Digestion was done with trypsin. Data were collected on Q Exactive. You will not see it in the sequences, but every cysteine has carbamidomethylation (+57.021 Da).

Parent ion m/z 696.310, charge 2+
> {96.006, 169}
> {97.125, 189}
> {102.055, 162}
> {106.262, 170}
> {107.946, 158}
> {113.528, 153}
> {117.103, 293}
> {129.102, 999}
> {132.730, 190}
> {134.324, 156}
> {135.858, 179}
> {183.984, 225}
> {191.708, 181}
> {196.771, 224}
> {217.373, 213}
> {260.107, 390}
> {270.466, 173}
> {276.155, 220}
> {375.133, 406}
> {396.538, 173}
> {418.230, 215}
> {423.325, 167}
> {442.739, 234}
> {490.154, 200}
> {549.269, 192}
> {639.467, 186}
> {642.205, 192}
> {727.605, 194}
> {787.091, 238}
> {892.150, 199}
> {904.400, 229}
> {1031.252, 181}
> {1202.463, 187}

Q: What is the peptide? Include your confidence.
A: VCDLM(+15.99)AHMAAKE - strong; alternatively VCDLMAHM(+15.99)AAKE - very weak

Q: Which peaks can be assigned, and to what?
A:
102.055: Imm-E
260.107: b2
276.155: y2
375.133: b3
418.230: y4
549.269: y5
904.400: y8

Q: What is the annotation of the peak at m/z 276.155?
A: The peak at m/z 276.155 belongs to y2, i.e. the last 2 residues (KE), charge 1+.